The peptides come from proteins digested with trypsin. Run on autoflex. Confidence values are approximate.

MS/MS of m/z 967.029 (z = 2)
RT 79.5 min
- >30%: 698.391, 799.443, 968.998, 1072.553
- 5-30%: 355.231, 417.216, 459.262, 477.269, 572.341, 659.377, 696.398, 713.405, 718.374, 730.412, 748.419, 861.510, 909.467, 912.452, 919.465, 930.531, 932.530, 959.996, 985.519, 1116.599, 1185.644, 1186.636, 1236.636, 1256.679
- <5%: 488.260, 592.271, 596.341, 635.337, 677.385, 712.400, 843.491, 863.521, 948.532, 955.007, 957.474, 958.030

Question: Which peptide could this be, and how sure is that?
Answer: VIYTLSALSWTPIAQNR
Assignment confidence: firm, 99%
Other possibilities: none in contention

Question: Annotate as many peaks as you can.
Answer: y3 (417.216); y4 (488.260); y6 (698.391); y7 (799.443); y8 (985.519); y9 (1072.553); y10 (1185.644); y11 (1256.679); b4 (477.269); b6 (677.385); b7 (748.419); b8 (861.510); b9 (948.532); b4-H2O (459.262); b5-H2O (572.341); b6-H2O (659.377); b7-H2O (730.412); b8-H2O (843.491); b9-H2O (930.531); b10-H2O (1116.599); p-H2O²⁺ (958.030)

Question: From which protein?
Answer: Proto-oncogene vav (VAV1, P15498), residues 108 to 124.

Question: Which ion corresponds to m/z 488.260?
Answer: mz=488.260; ion=y4; description=the last 4 residues (AQNR), charge 1+